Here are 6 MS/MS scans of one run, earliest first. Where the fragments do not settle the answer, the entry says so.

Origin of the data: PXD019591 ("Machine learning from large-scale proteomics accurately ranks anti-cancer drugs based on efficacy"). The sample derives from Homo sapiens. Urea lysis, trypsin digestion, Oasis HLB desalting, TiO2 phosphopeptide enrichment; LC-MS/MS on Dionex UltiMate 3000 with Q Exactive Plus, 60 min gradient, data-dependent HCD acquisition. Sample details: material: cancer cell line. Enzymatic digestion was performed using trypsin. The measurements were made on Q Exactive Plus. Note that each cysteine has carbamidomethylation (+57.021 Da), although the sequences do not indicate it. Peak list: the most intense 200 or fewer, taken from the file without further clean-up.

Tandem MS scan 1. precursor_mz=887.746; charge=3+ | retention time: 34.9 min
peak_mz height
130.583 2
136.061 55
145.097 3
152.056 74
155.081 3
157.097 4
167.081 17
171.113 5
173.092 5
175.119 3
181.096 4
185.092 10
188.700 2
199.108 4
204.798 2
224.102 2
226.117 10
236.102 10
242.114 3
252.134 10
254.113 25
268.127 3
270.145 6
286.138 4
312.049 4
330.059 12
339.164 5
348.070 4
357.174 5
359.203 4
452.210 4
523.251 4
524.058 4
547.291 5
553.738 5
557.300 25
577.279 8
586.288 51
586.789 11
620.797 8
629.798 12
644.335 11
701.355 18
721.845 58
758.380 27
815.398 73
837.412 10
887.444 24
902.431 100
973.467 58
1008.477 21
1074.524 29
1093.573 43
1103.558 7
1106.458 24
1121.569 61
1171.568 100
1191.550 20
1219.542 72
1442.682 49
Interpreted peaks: 145.10 a2, 155.08 b2-18, 157.10 int PS-28, 167.08 int PS-18, 171.11 int PT-28, 173.09 b2, 175.12 y1, 181.10 int PT-18, 185.09 int PS, 199.11 int PT, 224.10 int GSP-18, 226.12 b3-18, 242.11 int GSP, 252.13 int PTA-18, 268.13 int SPT-18, 270.15 int PTA, 286.14 int SPT, 357.17 int SPTA, 359.20 y3, 553.74 b11^2, 557.30 y5, 577.28 y13-18^2, 586.29 y13^2, 586.79 y13^2 isotope, 620.80 y14-18^2, 629.80 y14^2, 644.34 y6, 701.36 y7, 721.85 y16^2, 758.38 y8, 815.40 y9, 837.41 b9-98, 902.43 y10, 973.47 y11, 1008.48 b11-98, 1074.52 y12, 1106.46 b11, 1121.57 b12-98, 1171.57 y13, 1191.55 a12, 1219.54 b12, 1442.68 y16
Peptide matches:
1. ATAS[Phospho]PRPSSGNIPSSPTASGGGSPTSPR, probability 80%
2. ATASPRPS[Phospho]SGNIPSSPTASGGGSPTSPR, probability 10%
3. ATASPRPSS[Phospho]GNIPSSPTASGGGSPTSPR, probability 5%
The peaks do not settle the modification site.

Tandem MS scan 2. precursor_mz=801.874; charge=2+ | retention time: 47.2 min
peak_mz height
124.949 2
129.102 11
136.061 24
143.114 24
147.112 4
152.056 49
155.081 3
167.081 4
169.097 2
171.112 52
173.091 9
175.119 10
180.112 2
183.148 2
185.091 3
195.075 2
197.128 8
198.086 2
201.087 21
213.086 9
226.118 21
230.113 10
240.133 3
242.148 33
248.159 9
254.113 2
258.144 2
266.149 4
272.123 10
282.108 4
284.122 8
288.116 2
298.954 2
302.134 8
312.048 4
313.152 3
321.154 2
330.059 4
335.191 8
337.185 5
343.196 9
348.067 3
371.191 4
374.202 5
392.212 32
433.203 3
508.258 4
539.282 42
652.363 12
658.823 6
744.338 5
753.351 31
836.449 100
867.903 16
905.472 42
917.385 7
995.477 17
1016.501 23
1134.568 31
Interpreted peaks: 129.10 y1-18, 147.11 y1, 167.08 int PS-18, 171.11 b2, 173.09 int AE-28, 185.09 int PS, 201.09 int AE, 230.11 int TQ, 242.15 b3, 248.16 y2, 254.11 int AAE-18, 272.12 int AAE, 284.12 int AET-18, 302.13 int AET, 335.19 y3, 343.20 a4, 371.19 b4, 374.20 y4-18, 392.21 y4, 539.28 y5, 652.36 y6, 836.45 y8, 905.47 y9-98, 1134.57 y11-98
Peptide matches:
1. VAAETQS[Phospho]PSLFGSTK, probability 98%

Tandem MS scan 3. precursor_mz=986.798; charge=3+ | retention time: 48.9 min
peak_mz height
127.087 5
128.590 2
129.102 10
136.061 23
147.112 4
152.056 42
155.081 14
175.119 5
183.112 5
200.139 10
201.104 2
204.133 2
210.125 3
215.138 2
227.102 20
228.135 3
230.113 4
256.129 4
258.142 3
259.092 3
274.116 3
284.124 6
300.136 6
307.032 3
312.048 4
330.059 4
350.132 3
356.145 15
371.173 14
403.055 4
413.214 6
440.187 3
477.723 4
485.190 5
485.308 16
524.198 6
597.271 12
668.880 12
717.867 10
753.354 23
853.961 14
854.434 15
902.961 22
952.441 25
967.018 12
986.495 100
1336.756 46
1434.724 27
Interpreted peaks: 127.09 a2, 129.10 y1-18, 147.11 y1, 155.08 b2, 227.10 int PE, 230.11 int ASA, 256.13 a3, 258.14 y2-17, 259.09 int EE, 284.12 b3, 300.14 int PMA, 356.15 int PEE, 371.17 int PMAA, 485.19 int PEEE, 485.31 y4, 524.20 b5-18, 597.27 int PEPMAA, 668.88 y13-98^2, 717.87 y13^2, 853.96 y17-98^2, 854.43 y16^2, 902.96 y17^2, 967.02 y19-98^2, 1336.76 y13-98, 1434.72 y13
Peptide matches:
1. GPEEEEIGSPEPMAAPASASQKLS[Phospho]PLQK, probability 70%
2. GPEEEEIGSPEPMAAPASAS[Phospho]QKLSPLQK, probability 10%
3. GPEEEEIGSPEPMAAPAS[Phospho]ASQKLSPLQK, probability 5%
The peaks do not settle the modification site.

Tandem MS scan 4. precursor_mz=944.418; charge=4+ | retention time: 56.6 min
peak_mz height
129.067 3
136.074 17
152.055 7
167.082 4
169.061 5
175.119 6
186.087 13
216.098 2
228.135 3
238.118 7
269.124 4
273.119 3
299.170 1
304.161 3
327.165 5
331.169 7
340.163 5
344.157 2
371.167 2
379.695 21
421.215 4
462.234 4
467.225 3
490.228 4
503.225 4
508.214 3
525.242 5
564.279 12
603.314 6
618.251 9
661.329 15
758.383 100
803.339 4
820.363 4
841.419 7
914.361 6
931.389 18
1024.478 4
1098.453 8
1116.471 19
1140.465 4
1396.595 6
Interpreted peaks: 129.07 int GA, 136.07 imm(Y), 169.06 b2-17, 175.12 y1, 186.09 b2, 216.10 int SQ, 228.14 int GAV, 269.12 int PGN, 273.12 int SQG, 299.17 int GAVA, 304.16 y2, 327.17 int PSAA, 331.17 y5^2, 340.16 b4, 344.16 int SQGA, 371.17 int ANAN, 379.70 y6^2, 421.22 y7-98^2, 467.23 y3, 490.23 int PSAAY, 503.23 int PGNAY, 508.21 b6-17, 525.24 b6, 564.28 y4, 603.31 int PSAAYL, 618.25 int PGNAYD, 661.33 y5, 758.38 y6, 803.34 b8, 841.42 y7-98, 914.36 b10-17, 931.39 b10, 1098.45 b12-18, 1116.47 b12, 1140.47 y9, 1396.60 y12
Peptide matches:
1. GQPGNAYDGAGQPSAAYLSMSQGAVANANST[Phospho]PPPYER, probability 90%

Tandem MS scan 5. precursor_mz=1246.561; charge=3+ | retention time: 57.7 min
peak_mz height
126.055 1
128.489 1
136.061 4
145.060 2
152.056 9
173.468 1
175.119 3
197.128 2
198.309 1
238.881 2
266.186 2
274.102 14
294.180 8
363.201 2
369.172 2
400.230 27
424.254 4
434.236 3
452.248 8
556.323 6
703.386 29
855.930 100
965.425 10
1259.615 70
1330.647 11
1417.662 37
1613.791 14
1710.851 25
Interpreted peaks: 145.06 b2, 175.12 y1, 197.13 int PV, 274.10 b3, 294.18 int PPV, 369.17 b4-18, 400.23 y3, 452.25 int PPVSA, 556.32 y5, 703.39 y6, 855.93 y16^2, 965.43 b9, 1259.62 y11, 1330.65 y12, 1417.66 y13, 1613.79 y15, 1710.85 y16
Peptide matches:
1. SGEIPSEQHPGASAS[Phospho]PPCASPPVSAPASWDFGVPQR, probability 65%
2. SGEIPSEQHPGASASPPCAS[Phospho]PPVSAPASWDFGVPQR, probability 10%
3. SGEIPSEQHPGAS[Phospho]ASPPCASPPVSAPASWDFGVPQR, probability 10%
The peaks do not settle the modification site.

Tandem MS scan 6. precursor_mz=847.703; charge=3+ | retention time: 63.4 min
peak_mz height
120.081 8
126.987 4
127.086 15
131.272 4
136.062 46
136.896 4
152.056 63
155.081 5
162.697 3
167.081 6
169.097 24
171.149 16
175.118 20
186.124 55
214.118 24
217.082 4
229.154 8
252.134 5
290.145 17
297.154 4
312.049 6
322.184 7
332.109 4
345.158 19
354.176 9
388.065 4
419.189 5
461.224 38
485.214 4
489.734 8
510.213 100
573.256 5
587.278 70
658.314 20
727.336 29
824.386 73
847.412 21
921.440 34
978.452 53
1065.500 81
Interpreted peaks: 120.08 imm(F), 127.09 int GP-28, 155.08 int GP, 169.10 int AP, 175.12 y1, 186.12 a2, 214.12 b2, 217.08 int TD, 252.13 int GPP, 290.15 y2, 332.11 int TDD, 345.16 b3, 419.19 y3, 461.22 y9-98^2, 485.21 b5-18, 489.73 y10-98^2, 510.21 y9^2, 587.28 y5, 658.31 y6, 727.34 y7-98, 824.39 y8-98, 921.44 b9, 978.45 y10-98, 1065.50 y11-98
Peptide matches:
1. NVMSAFGLTDDQVSGPPS[Phospho]APAEDR, probability 99%